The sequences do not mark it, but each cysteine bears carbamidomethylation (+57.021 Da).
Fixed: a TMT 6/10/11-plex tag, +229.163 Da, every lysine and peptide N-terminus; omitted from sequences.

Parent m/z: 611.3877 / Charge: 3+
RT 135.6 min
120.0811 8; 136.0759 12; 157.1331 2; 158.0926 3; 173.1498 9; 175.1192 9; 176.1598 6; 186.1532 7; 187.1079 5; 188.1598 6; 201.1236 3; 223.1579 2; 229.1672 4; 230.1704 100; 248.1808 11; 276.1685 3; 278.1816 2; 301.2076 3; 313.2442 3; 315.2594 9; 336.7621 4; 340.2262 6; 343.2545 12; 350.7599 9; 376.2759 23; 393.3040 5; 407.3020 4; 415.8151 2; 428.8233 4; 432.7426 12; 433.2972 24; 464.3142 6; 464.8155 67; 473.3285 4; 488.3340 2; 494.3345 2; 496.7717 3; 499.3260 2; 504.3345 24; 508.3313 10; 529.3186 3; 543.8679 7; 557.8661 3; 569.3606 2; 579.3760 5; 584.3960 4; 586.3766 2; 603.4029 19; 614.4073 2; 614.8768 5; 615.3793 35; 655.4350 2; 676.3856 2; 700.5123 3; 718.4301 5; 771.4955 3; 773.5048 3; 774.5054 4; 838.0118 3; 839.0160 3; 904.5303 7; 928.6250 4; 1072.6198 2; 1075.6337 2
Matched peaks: 187.1079 = int(SV), 230.1704 = cleaved tag, 315.2594 = a1, 343.2545 = b1, 350.7599 = b2++, 376.2759 = y1, 407.3020 = b3++, 433.2972 = y2, 464.8155 = b4++, 499.3260 = b5-H2O++, 504.3345 = y3, 508.3313 = b5++, 557.8661 = b6++, 586.3766 = y4-NH3, 603.4029 = y4, 615.3793 = b7++, 700.5123 = b2, 718.4301 = y5, 904.5303 = y7, 928.6250 = b4
Sequences that fit:
* LKLDSVDVAGK | 99%
PTMs: only the fixed ones
Molecular formula: C74[13C]12H149N16[15N]3O23
Mass error: +1.4 ppm
Bonds covered: 10 of 10
Precursor neutral mass: 1831.141 Da
Residues whose order the peaks leave open: none

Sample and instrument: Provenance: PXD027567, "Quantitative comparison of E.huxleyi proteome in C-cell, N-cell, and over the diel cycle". Sample: Emiliania huxleyi. enzyme=trypsin. The spectra come from Q Exactive HF, and fragmentation was by HCD.